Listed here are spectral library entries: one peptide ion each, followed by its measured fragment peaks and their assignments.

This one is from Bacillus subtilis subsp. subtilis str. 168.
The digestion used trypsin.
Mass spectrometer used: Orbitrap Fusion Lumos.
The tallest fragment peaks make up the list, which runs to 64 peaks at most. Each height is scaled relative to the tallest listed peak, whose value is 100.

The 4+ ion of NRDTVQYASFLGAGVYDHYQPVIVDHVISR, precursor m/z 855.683
* mz=178.282 int=100
* mz=235.107 int=8 internal YA
* mz=304.129 int=9
* mz=357.680 int=8 b(6)++
* mz=439.212 int=10 b(7)++
* mz=474.729 int=13 b(8)++
* mz=509.241 int=11 b(9)-H2O++
* mz=518.245 int=11 b(9)++
* mz=518.747 int=13 b(9)++ 13C
* mz=568.335 int=15
* mz=568.777 int=10
* mz=582.775 int=13 b(10)-H2O++
* mz=583.277 int=19 b(10)-H2O++ 13C
* mz=611.362 int=22 y(5)
* mz=648.322 int=11 b(11)++
* mz=676.833 int=11 b(12)++
* mz=677.333 int=15 b(12)++ 13C
* mz=690.026 int=8 y(18)+++
* mz=709.367 int=18 y(6)-NH3
* mz=714.352 int=23 b(6)
* mz=726.389 int=15 y(6)
* mz=740.859 int=10 b(14)++
* mz=747.062 int=13
* mz=749.382 int=11
* mz=763.360 int=8
* mz=801.161 int=11
* mz=801.687 int=9
* mz=809.718 int=8
* mz=824.758 int=13 y(22)+++
* mz=839.438 int=12 y(14)++
* mz=840.139 int=9
* mz=847.437 int=11
* mz=851.430 int=23 precursor-NH3++++
* mz=852.179 int=16
* mz=863.368 int=11
* mz=877.415 int=10 b(7)
* mz=920.975 int=12 y(15)++
* mz=921.470 int=19 y(15)++ 13C
* mz=934.790 int=9
* mz=938.541 int=18 y(8)
* mz=970.504 int=10 y(16)++
* mz=971.505 int=10
* mz=991.425 int=11
* mz=999.015 int=25 y(17)++
* mz=999.515 int=35 y(17)++ 13C
* mz=1017.474 int=27 b(9)-H2O
* mz=1031.182 int=9
* mz=1034.531 int=26 y(18)++
* mz=1035.484 int=30 b(9)
* mz=1054.536 int=15 y(19)-NH3++
* mz=1063.044 int=94 y(19)++
* mz=1111.579 int=9
* mz=1119.586 int=25 y(20)++
* mz=1134.661 int=22 y(10)
* mz=1144.032 int=21
* mz=1182.551 int=32 b(10)
* mz=1193.620 int=23
* mz=1219.135 int=10
* mz=1236.637 int=16 y(22)++
* mz=1241.590 int=9 b(22)++
* mz=1449.523 int=8
* mz=1724.509 int=8
* mz=1806.688 int=9
* mz=1995.211 int=8
Estimated confidence: 99%

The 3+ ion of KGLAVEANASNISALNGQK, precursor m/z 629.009
* mz=129.102 int=5 y(1)-H2O
* mz=173.128 int=9 internal IS-CO
* mz=178.278 int=37
* mz=178.283 int=23
* mz=199.180 int=31
* mz=200.139 int=5
* mz=201.123 int=6 internal IS
* mz=227.175 int=11
* mz=261.156 int=11
* mz=332.193 int=6 y(3)
* mz=343.197 int=5
* mz=390.199 int=11
* mz=392.221 int=9 b(8)++
* mz=427.740 int=10 b(9)++
* mz=446.236 int=16 y(4)
* mz=448.746 int=5
* mz=462.252 int=5 b(10)-H2O++
* mz=466.750 int=5
* mz=469.314 int=10 b(5)
* mz=471.258 int=5 b(10)++
* mz=489.267 int=10
* mz=519.272 int=13 b(11)-H2O++
* mz=528.278 int=8 b(11)++
* mz=547.277 int=5
* mz=559.321 int=15 y(5)
* mz=560.304 int=16
* mz=570.824 int=6
* mz=584.820 int=34 b(12)++
* mz=588.320 int=14
* mz=588.655 int=19
* mz=598.356 int=9 b(6)
* mz=611.318 int=6
* mz=611.984 int=5
* mz=619.331 int=6 b(13)-H2O++
* mz=619.822 int=7 b(13)-NH3++
* mz=623.009 int=8 precursor-H2O+++
* mz=623.335 int=13 precursor-NH3+++
* mz=631.341 int=39
* mz=669.394 int=11 b(7)
* mz=691.366 int=5
* mz=700.360 int=8 y(7)-NH3
* mz=717.389 int=100 y(7)
* mz=744.425 int=10
* mz=745.428 int=10
* mz=760.387 int=5
* mz=768.892 int=17
* mz=769.394 int=28
* mz=783.436 int=22 b(8)
* mz=784.878 int=6
* mz=830.473 int=15 y(8)
* mz=831.459 int=20
* mz=834.435 int=6
* mz=854.474 int=18 b(9)
* mz=924.497 int=6
* mz=941.506 int=11 b(10)
* mz=944.517 int=15 y(9)
* mz=1001.515 int=5
* mz=1019.528 int=5
* mz=1037.538 int=5 b(11)-H2O
* mz=1055.548 int=32 b(11)
* mz=1083.375 int=5
* mz=1182.666 int=5
* mz=1534.484 int=5
* mz=1850.866 int=5
Estimated confidence: 99%

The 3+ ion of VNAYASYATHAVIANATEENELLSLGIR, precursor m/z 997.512
* mz=156.025 int=9
* mz=166.481 int=10
* mz=175.119 int=30 y(1)
* mz=178.278 int=42
* mz=178.283 int=100
* mz=191.832 int=11
* mz=193.521 int=11
* mz=210.788 int=11
* mz=214.118 int=27 b(2)
* mz=285.156 int=16 b(3)
* mz=305.982 int=13
* mz=311.162 int=10
* mz=315.445 int=10
* mz=321.397 int=13
* mz=325.906 int=15
* mz=330.798 int=11
* mz=330.853 int=11
* mz=340.677 int=10
* mz=345.225 int=59 y(3)
* mz=357.180 int=12 internal NEL
* mz=393.360 int=11
* mz=442.326 int=12
* mz=453.370 int=12
* mz=458.309 int=24 y(4)
* mz=470.285 int=11
* mz=511.536 int=11
* mz=545.341 int=88 y(5)
* mz=552.523 int=16
* mz=561.941 int=13
* mz=597.386 int=12
* mz=656.630 int=12
* mz=658.425 int=29 y(6)
* mz=661.004 int=12
* mz=685.089 int=13
* mz=724.971 int=14
* mz=771.506 int=29 y(7)
* mz=773.888 int=18 b(15)++
* mz=809.404 int=17 b(16)++
* mz=809.906 int=40
* mz=810.367 int=17
* mz=815.426 int=20 y(15)++
* mz=837.949 int=12
* mz=991.843 int=32 precursor-NH3+++
* mz=1000.459 int=14
* mz=1014.594 int=17 y(9)
* mz=1015.597 int=21 y(9) 13C
* mz=1083.498 int=16
* mz=1111.016 int=18
* mz=1143.635 int=31 y(10)
* mz=1166.100 int=17
* mz=1223.599 int=29 b(23)++
* mz=1248.600 int=22 b(12)
* mz=1249.605 int=28 b(12) 13C
* mz=1267.615 int=19
* mz=1272.671 int=32 y(11)
* mz=1362.691 int=24
* mz=1373.722 int=33 y(12)
* mz=1374.728 int=38 y(12) 13C
* mz=1433.722 int=27
* mz=1629.841 int=24 y(15)
* mz=1924.185 int=16
Estimated confidence: 99%

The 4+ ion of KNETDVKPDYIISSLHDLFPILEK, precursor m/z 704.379
* mz=178.278 int=22
* mz=178.283 int=80
* mz=187.144 int=14
* mz=234.859 int=9
* mz=258.145 int=18 y(2)-H2O
* mz=276.155 int=11 y(2)
* mz=389.240 int=13 y(3)
* mz=556.311 int=22 y(9)++
* mz=557.304 int=65
* mz=571.237 int=9 b(5)-NH3
* mz=588.262 int=49 b(5)
* mz=599.376 int=23 y(5)
* mz=614.320 int=13 b(16)+++
* mz=632.356 int=81
* mz=647.323 int=13
* mz=652.328 int=12 b(11)++
* mz=652.662 int=25 b(17)+++
* mz=667.362 int=24 y(17)+++
* mz=671.691 int=11
* mz=676.378 int=100
* mz=686.356 int=9
* mz=687.332 int=24 b(6)
* mz=690.358 int=28 b(18)+++
* mz=693.586 int=10
* mz=695.868 int=11
* mz=696.146 int=10
* mz=696.332 int=11
* mz=696.860 int=12
* mz=700.122 int=51 precursor-NH3++++
* mz=700.374 int=60 precursor-NH3++++ 13C
* mz=701.534 int=11
* mz=701.857 int=9
* mz=728.727 int=11
* mz=734.326 int=10
* mz=739.713 int=28
* mz=743.084 int=33 y(19)+++
* mz=746.445 int=14 y(6)
* mz=756.428 int=14 y(13)++
* mz=756.927 int=19 y(13)++ 13C
* mz=786.418 int=10
* mz=787.399 int=10
* mz=812.971 int=10 y(14)++
* mz=813.468 int=13 y(14)++ 13C
* mz=815.427 int=19 b(7)
* mz=824.393 int=11
* mz=824.656 int=13
* mz=858.120 int=15 y(22)+++
* mz=859.529 int=15 y(7)
* mz=894.999 int=19
* mz=896.139 int=23 y(23)+++
* mz=896.471 int=55 y(23)+++ 13C
* mz=899.503 int=16
* mz=911.795 int=10
* mz=942.156 int=9
* mz=948.029 int=22
* mz=948.530 int=30
* mz=974.554 int=20 y(8)
* mz=986.026 int=10
* mz=992.035 int=10 y(17)-NH3++
* mz=1000.540 int=63 y(17)++
* mz=1109.568 int=12
* mz=1214.138 int=14
* mz=1399.770 int=12
* mz=1508.710 int=9
Estimated confidence: 99%